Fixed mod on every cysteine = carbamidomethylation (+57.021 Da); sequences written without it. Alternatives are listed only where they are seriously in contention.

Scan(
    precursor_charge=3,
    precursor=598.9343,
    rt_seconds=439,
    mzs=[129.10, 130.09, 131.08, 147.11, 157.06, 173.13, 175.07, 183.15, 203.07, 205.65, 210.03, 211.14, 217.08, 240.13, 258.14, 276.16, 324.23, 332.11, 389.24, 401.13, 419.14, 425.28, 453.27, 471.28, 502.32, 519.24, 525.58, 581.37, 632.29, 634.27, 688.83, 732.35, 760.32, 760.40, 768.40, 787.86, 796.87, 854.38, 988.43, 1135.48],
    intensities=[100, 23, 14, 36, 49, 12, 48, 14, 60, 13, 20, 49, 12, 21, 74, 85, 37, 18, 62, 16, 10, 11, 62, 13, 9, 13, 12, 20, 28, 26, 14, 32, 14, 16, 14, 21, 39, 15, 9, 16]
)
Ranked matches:
1. SDESIKEEDKDQDEK, probability 0.99
Modifications: none
Chemical formula: C71H115N19O35
Intensity explained: 61%
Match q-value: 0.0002
From protein: DNA (cytosine-5)-methyltransferase 1 (DNMT1, P26358)
Order taken from the database: E7-K10, Q12-D13
Peaks accounted for: 147.11 -> y1, 276.16 -> y2, 519.24 -> y4, 634.27 -> y5, 1135.48 -> y9, 632.29 -> y10++, 688.83 -> y11++, 732.35 -> y12++, 796.87 -> y13++, 854.38 -> y14++, 203.07 -> b2, 332.11 -> b3, 419.14 -> b4, 760.32 -> b13++, 129.10 -> y1-H2O, 130.09 -> y1-NH3, 258.14 -> y2-H2O, 988.43 -> y8-H2O, 787.86 -> y13-H2O++, 401.13 -> b4-H2O, 175.07 -> a2, 217.08 -> int ES

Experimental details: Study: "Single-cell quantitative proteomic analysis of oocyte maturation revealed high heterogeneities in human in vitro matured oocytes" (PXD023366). The sample material stems from Homo sapiens. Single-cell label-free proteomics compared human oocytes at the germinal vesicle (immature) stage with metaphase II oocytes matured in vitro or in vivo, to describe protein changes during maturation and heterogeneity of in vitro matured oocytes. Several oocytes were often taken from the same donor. Sample conditions: material: oocyte (single cell); time: metaphase II; treatment: in vitro maturation. The digestion used trypsin. Fragment spectra were generated by HCD and measured on Q Exactive HF.